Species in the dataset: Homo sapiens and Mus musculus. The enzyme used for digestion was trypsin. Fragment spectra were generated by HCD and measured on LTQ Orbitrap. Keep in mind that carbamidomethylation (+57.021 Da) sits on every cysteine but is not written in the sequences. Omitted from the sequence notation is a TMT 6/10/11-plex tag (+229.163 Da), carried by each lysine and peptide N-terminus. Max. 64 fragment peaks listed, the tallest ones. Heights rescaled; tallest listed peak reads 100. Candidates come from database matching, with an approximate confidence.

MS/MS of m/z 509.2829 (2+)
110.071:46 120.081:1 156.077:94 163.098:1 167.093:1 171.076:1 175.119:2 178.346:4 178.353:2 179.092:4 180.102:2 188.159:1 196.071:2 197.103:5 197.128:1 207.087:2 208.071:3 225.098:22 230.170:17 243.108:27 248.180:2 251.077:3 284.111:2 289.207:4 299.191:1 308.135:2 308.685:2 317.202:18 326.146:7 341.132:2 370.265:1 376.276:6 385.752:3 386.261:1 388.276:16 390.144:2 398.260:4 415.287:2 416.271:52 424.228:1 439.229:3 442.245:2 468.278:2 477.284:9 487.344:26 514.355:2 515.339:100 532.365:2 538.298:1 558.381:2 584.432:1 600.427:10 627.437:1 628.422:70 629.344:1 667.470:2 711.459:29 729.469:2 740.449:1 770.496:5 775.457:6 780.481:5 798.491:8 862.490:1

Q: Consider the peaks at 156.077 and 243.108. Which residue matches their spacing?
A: The residue matching the gap of 87.031 is serine (S), residue mass 87.032.

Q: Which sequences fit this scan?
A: SVVLM[Oxidation]SH (confidence 99%)

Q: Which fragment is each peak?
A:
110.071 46 immonium H
120.081 1 unassigned
156.077 94 y1
163.098 1 unassigned
167.093 1 unassigned
171.076 1 unassigned
175.119 2 unassigned
178.346 4 unassigned
178.353 2 unassigned
179.092 4 unassigned
180.102 2 unassigned
188.159 1 unassigned
196.071 2 unassigned
197.103 5 unassigned
197.128 1 unassigned
207.087 2 unassigned
208.071 3 unassigned
225.098 22 y2-H2O
230.170 17 tag ion
243.108 27 y2
248.180 2 unassigned
251.077 3 unassigned
284.111 2 unassigned
289.207 4 a1
299.191 1 unassigned
308.135 2 unassigned
308.685 2 unassigned
317.202 18 b1
326.146 7 y3-CH4SO
341.132 2 unassigned
370.265 1 unassigned
376.276 6 unassigned
385.752 3 unassigned
386.261 1 unassigned
388.276 16 a2
390.144 2 y3
398.260 4 b2-H2O
415.287 2 unassigned
416.271 52 b2
424.228 1 unassigned
439.229 3 y4-CH4SO
442.245 2 unassigned
468.278 2 unassigned
477.284 9 prec-CH4SO^2
487.344 26 a3
514.355 2 unassigned
515.339 100 b3
532.365 2 unassigned
538.298 1 y5-CH4SO
558.381 2 unassigned
584.432 1 unassigned
600.427 10 a4
627.437 1 unassigned
628.422 70 b4
629.344 1 unassigned
667.470 2 unassigned
711.459 29 b5-CH4SO
729.469 2 unassigned
740.449 1 unassigned
770.496 5 unassigned
775.457 6 b5
780.481 5 unassigned
798.491 8 b6-CH4SO
862.490 1 b6

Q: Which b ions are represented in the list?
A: b1, b2, b3, b4, b5 and b6.

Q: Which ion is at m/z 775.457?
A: That peak, m/z 775.457, is b5: the first 5 residues (SVVLM), charge 1+.

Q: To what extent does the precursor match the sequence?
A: By calculation the m/z is 509.2837, which means an error of -1.5 ppm.